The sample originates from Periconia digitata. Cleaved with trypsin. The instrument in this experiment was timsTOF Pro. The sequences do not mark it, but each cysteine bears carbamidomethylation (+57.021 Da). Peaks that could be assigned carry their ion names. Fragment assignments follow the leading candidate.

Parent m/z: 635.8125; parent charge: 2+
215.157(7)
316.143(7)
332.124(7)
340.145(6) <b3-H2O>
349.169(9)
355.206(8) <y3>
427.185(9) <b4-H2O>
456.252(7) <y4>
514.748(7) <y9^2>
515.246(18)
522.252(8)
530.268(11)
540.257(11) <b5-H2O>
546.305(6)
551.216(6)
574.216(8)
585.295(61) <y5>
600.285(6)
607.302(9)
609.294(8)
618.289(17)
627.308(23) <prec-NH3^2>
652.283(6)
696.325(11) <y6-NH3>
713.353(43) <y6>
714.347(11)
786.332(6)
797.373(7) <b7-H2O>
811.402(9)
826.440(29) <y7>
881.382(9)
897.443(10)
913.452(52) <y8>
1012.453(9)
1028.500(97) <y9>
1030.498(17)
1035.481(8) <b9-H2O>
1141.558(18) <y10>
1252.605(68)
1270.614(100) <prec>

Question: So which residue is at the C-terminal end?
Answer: Lysine, symbol K.

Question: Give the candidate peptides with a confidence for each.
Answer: ELDSLQETHAK - high

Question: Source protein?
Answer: Uncharacterized protein (PDIGIT_LOCUS12664, A0A9W4UPK0), residues 1284 to 1294.

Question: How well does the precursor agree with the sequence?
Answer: Theory gives m/z 635.8173; the error is then -7.6 ppm.

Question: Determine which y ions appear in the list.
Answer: y3, y4, y5, y6, y7, y8, y9 and y10.